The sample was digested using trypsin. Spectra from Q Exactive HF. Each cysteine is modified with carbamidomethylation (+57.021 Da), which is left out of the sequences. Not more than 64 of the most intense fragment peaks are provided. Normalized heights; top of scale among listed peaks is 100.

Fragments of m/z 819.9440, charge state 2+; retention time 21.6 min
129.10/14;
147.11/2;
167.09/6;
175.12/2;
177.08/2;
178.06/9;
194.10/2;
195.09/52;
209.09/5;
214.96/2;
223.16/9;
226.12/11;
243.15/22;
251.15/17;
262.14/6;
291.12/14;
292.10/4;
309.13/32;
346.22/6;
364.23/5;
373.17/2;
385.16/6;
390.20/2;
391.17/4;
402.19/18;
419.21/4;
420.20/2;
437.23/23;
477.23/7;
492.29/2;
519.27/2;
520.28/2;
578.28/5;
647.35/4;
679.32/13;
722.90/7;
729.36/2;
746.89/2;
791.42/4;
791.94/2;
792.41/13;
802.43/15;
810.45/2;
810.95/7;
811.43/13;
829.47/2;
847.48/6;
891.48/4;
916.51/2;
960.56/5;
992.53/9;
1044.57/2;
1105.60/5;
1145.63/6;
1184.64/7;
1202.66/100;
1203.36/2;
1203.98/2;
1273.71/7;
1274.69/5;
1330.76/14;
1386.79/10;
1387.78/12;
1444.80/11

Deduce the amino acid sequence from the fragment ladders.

In neutral form, the 2+ precursor at m/z 819.9440 has a mass of 1637.873 Da.

y-ion ladder, read starting at the C-terminus, from H2O plus a proton (19.018):
y1 147.11: +128.09 = K
y2 262.14: +115.03 = D
y3 390.20: +128.06 = Q
y4 477.23: +87.03 = S
y5 578.28: +101.05 = T
y6 679.32: +101.04 = T
y7 792.41: +113.09 = L/I
y8 891.48: +99.07 = V
y9 992.53: +101.05 = T
y10 1105.60: +113.07 = L/I
y11 1202.66: +97.06 = P
y12 1330.76: +128.10 = K
y13 1444.80: +114.04 = N
Last y ion to whole peptide (MH+): 194.08 = a gap (could be G + H, in either order)

b ions read from the N-terminal end; the starting point is a proton (1.007):
b2 195.09: +194.08 = a gap (could be G + H, in either order)
b3 309.13: +114.04 = N
b4 437.23: +128.10 = K
b6 647.35: +210.12 = a gap (could be L/I + P, in either order)
b8 847.48: +200.13 = a gap (could be L/I + S, or T + V, in either order)
b9 960.56: +113.08 = L/I

Partial sequence: (194.08 Da)NKPLTVLTTSQDK. Leu and Ile weigh the same, so both are written L.

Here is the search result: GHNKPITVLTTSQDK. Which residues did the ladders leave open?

194.08: GH, 194.080 by calculation
The whole peptide comes to 1637.874 Da, against 1637.873 measured.

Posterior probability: 99%
Peak labels:
- y1, 147.11
- y2, 262.14
- y3, 390.20
- y4, 477.23
- y5, 578.28
- y6, 679.32
- y7, 792.41
- y8, 891.48
- y9, 992.53
- y10, 1105.60
- y11, 1202.66
- y12, 1330.76
- y13, 1444.80
- y13 2+, 722.90
- b2, 195.09
- b3, 309.13
- b4, 437.23
- b6, 647.35
- b8, 847.48
- b9, 960.56
- b14 2+, 746.89
- y1-H2O, 129.10
- y3-NH3, 373.17
- y11-H2O, 1184.64
- b2-H2O, 177.08
- b3-H2O, 291.12
- b3-NH3, 292.10
- b4-H2O, 419.21
- b4-NH3, 420.20
- b8-H2O, 829.47
- b10-NH3, 1044.57
- b11-NH3, 1145.63
- a2, 167.09
- prec-H2O 2+, 810.95
- prec-NH3 2+, 811.43
- int. NK, 243.15